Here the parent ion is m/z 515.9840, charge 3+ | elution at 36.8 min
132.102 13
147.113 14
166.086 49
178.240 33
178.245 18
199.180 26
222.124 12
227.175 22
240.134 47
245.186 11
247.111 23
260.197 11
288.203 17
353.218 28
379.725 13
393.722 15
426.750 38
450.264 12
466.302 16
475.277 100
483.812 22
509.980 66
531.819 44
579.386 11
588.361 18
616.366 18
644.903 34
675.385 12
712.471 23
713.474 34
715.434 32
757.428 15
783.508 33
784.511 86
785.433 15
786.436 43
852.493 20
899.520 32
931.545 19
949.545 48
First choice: EKLILPHVDIQLK
Posterior probability: 99%
PTMs: none; Calculated monoisotopic mass: 1544.9290 Da; Error: +0.7 ppm; Explained intensity: 52%; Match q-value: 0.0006; Organism: Homo sapiens; Precursor neutral mass: 1544.930 Da
Interpreted peaks: 147.113: y1 | 199.180: internal LI-CO | 227.175: internal LI | 240.134: b2-H2O | 260.197: y2 | 353.218: b3-H2O | 426.750: y7(2+) | 466.302: b4-H2O | 475.277: y8(2+) | 509.980: prec-H2O(3+) | 531.819: y9(2+) | 579.386: b5-H2O | 588.361: y10(2+) | 616.366: y5 | 644.903: y11(2+) | 715.434: y6 | 852.493: y7 | 949.545: y8

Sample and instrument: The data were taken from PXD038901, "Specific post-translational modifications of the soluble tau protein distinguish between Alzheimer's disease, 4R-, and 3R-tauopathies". The biological material was derived from Homo sapiens. Proteins were proteolysed with trypsin. The instrument was Orbitrap Fusion Lumos, and the fragmentation method was HCD.